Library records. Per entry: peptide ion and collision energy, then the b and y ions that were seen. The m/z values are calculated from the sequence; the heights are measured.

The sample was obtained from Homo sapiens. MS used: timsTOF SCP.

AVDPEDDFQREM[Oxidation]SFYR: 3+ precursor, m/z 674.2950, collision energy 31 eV
    mz:286.140 ab:60 [b3+]
    mz:502.735 ab:65 [y7++]
    mz:566.764 ab:32 [y8++]
    mz:640.298 ab:46 [y9++]
    mz:697.812 ab:74 [y10++]
    mz:719.318 ab:37 [y5+]
    mz:755.325 ab:48 [y11++]
    mz:819.846 ab:44 [y12++]
    mz:842.351 ab:39 [b14++]
    mz:868.373 ab:72 [y13++]
    mz:925.886 ab:100 [y14++]

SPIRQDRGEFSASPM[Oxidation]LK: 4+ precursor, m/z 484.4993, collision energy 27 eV
    mz:504.285 ab:100 [y4+]
    mz:520.268 ab:55 [b9++]
    mz:591.317 ab:49 [y5+]
    mz:637.318 ab:51 [b11++]
    mz:662.354 ab:55 [y6+]
    mz:672.836 ab:55 [b12++]

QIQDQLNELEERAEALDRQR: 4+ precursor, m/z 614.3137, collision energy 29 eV
    mz:370.208 ab:97 [b3+]
    mz:379.717 ab:100 [y6++]
    mz:485.235 ab:85 [b4+]
    mz:807.913 ab:7 [y13++]

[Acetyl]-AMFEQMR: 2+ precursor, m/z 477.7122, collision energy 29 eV
    mz:245.095 ab:17 [b2+]
    mz:306.159 ab:30 [y2+]
    mz:434.218 ab:30 [y3+]
    mz:563.261 ab:67 [y4+]
    mz:710.329 ab:100 [y5+]
    mz:841.370 ab:32 [y6+]

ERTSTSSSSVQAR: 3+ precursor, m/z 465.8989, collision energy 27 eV
    mz:374.215 ab:100 [y3+]
    mz:473.283 ab:30 [y4+]
    mz:560.315 ab:95 [y5+]
    mz:647.347 ab:25 [y6+]
    mz:662.310 ab:71 [b6+]
    mz:734.379 ab:81 [y7+]

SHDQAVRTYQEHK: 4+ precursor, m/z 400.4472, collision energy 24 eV
    mz:225.098 ab:62 [b2+]
    mz:284.172 ab:49 [y2+]
    mz:340.125 ab:100 [b3+]
    mz:397.699 ab:91 [b7++]
    mz:413.214 ab:67 [y3+]
    mz:448.223 ab:94 [b8++]
    mz:468.184 ab:73 [b4+]
    mz:481.246 ab:83 [y7++]
    mz:566.299 ab:83 [y9++]
    mz:704.336 ab:56 [y5+]

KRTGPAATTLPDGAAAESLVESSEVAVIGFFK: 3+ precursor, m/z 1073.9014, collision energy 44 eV
    mz:294.181 ab:34 [y2+]
    mz:441.250 ab:44 [y3+]
    mz:498.271 ab:94 [y4+]
    mz:499.293 ab:37 [b10++]
    mz:605.333 ab:46 [b12++]
    mz:611.355 ab:37 [y5+]
    mz:611.362 ab:26 [b6+]
    mz:704.881 ab:54 [b15++]
    mz:706.377 ab:45 [y13++]
    mz:710.424 ab:12 [y6+]
    mz:740.399 ab:28 [b16++]
    mz:781.461 ab:31 [y7+]
    mz:783.447 ab:9 [b8+]
    mz:804.921 ab:100 [b17++]
    mz:806.435 ab:51 [y15++]
    mz:848.437 ab:40 [b18++]
    mz:880.529 ab:49 [y8+]
    mz:904.979 ab:50 [b19++]
    mz:906.475 ab:51 [y17++]
    mz:954.513 ab:54 [b20++]
    mz:997.579 ab:16 [b10+]
    mz:1009.572 ab:55 [y9+]
    mz:1019.034 ab:86 [b21++]
    mz:1062.550 ab:66 [b22++]
    mz:1096.604 ab:52 [y10+]
    mz:1112.063 ab:31 [y22++]
    mz:1170.588 ab:41 [b24++]
    mz:1183.636 ab:30 [y11+]
    mz:1255.640 ab:63 [b26++]
    mz:1312.678 ab:19 [y12+]
    mz:1390.227 ab:10 [b29++]
    mz:1411.747 ab:21 [y13+]

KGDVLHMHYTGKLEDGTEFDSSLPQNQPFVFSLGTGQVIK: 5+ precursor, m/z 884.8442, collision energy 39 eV
    mz:544.345 ab:40 [y5+]
    mz:684.348 ab:100 [b12++]
    mz:696.898 ab:91 [y13++]
    mz:702.414 ab:69 [y7+]
    mz:815.499 ab:59 [y8+]
    mz:902.531 ab:67 [y9+]
    mz:941.959 ab:59 [b17++]
    mz:1049.599 ab:28 [y10+]
    mz:1281.103 ab:56 [b23++]

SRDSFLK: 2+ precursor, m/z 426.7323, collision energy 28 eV
    mz:244.140 ab:8 [b2+]
    mz:260.197 ab:15 [y2+]
    mz:359.167 ab:15 [b3+]
    mz:407.265 ab:9 [y3+]
    mz:446.199 ab:58 [b4+]
    mz:494.297 ab:12 [y4+]
    mz:593.268 ab:100 [b5+]
    mz:609.324 ab:7 [y5+]
    mz:706.352 ab:38 [b6+]
    mz:765.425 ab:8 [y6+]